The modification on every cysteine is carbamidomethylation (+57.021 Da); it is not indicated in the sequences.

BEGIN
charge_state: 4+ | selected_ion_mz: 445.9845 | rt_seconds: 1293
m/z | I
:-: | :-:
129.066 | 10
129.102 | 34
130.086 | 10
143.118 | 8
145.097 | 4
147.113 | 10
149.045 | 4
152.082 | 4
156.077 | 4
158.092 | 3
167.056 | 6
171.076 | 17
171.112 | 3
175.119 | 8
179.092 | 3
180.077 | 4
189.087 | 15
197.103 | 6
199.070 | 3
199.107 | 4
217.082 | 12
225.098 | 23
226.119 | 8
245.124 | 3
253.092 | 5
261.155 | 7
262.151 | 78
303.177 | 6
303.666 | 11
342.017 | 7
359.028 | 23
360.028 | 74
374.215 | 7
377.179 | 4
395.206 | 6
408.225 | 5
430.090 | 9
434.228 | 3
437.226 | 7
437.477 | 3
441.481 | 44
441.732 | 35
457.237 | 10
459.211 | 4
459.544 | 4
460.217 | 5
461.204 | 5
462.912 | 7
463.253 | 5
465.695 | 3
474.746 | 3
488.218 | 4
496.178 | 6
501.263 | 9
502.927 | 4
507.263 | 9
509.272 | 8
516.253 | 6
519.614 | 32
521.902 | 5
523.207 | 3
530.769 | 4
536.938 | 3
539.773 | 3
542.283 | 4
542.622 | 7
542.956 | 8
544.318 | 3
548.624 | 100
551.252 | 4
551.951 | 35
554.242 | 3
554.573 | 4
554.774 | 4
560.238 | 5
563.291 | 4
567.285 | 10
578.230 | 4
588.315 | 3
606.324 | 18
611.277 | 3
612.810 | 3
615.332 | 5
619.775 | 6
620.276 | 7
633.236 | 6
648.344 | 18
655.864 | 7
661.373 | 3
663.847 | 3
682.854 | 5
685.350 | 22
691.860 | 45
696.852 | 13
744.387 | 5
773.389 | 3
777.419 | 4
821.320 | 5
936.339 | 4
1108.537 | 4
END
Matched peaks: 548.624 [y16+++], 262.151 [y2], 441.481 [precursor-H2O++++], 441.732 [precursor-NH3++++], 519.614 [y15+++], 225.098 [b2], 685.350 [y13-NH3++], 567.285 [y11++], 507.263 [b15+++], 175.119 [y1], 462.912 [y13+++], 395.206 [b4], 516.253 [y4-NH3], 197.103 [a2], 530.769 [b11-H2O++], 377.179 [y3], 474.746 [y9++], 773.389 [y7-NH3], 158.092 [y1-NH3], 245.124 [y2-NH3], 539.773 [b11++]
Assignment: HSGIPRGQASSAVRDSR
Conf.: 99%
Modifications: none | Formula: C71H121N29O25 | Precursor error: +0.0 ppm | Share of listed intensity explained: 38% | Bonds covered: 9 of 16 | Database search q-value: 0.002 | Source protein: Filaggrin (FLG, P20930) | Protein positions: 3315-3331 | Residues the ladder does not order: G3-I4, P5-R6, G7-Q8, A9-S11, A12-R14

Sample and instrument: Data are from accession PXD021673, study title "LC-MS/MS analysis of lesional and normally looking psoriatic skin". Sample origin: Homo sapiens. Sample conditions: material: healthy skin; clinical group: healthy volunteer. Protein cleavage by trypsin. Spectra were acquired by HCD fragmentation; the instrument was Q Exactive.